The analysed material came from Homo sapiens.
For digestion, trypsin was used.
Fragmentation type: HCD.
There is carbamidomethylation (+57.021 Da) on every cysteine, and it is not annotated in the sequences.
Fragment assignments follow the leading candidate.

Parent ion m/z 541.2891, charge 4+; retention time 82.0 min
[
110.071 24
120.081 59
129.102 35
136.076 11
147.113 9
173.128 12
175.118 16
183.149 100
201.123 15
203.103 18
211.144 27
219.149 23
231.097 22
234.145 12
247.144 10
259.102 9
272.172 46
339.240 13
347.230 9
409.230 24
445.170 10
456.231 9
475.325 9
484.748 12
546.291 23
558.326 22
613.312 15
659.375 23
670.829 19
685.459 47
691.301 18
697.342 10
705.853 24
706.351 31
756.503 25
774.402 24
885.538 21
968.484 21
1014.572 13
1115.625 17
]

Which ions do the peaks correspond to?
147.113 is y(1) +K; 234.145 is y(2) +S; 347.230 is y(3) +L; 475.325 is y(4) +K; 685.459 is y(6) +PL; 756.503 is y(7) +A; 885.538 is y(8) +E; 1014.572 is y(9) +E; 1115.625 is y(10) +T; 558.326 is y(10)++; 247.144 is b(2) +VF; 691.301 is b(7); 129.102 is y(1)-H2O; 219.149 is a(2); 259.102 is int. SNG; 339.240 is int. PLK; 120.081 is Imm-F

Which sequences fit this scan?
VFSNGADLSGVTEEAPLKLSK
Chance of being right: 0.99

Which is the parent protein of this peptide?
Alpha-1-antitrypsin (SERPINA1, P01009), residues 335 to 355.

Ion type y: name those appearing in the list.
y1, y2, y3, y4, y6, y7, y8, y9 and y10.

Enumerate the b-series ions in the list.
b2 and b7.